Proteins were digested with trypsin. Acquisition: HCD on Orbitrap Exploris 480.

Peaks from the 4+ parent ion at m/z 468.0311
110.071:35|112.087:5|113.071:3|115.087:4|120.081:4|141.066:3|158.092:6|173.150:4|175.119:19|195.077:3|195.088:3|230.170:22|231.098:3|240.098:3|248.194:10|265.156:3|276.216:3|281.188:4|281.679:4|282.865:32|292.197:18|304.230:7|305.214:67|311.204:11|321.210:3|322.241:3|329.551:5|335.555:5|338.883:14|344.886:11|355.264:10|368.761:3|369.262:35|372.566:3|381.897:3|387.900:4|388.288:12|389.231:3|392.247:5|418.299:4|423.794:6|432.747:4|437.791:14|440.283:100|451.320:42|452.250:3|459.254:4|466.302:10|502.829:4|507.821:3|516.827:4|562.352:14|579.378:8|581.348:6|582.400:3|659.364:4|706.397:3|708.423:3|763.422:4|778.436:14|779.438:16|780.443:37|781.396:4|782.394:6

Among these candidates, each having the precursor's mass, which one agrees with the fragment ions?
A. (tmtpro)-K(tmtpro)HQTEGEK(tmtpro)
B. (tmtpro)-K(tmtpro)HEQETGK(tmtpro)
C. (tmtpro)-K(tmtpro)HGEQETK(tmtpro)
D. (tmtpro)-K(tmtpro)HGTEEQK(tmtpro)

Final answer: D, (tmtpro)-K(tmtpro)HGTEEQK(tmtpro). Count of matched b and y ions: 4 for A, 4 for B, 7 for C and 12 for D.

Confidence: 0.99
Peak assignments: 110.071 imm. H, 281.679 y2-NH3^2, 292.197 b2^3, 305.214 tag ion, 311.204 b3^3, 344.886 b4^3, 369.262 b1^2, 387.900 b5^3, 437.791 b2^2, 451.320 y1, 466.302 b3^2, 507.821 b4-H2O^2, 516.827 b4^2, 562.352 y2-NH3, 579.378 y2, 581.348 b5^2, 708.423 y3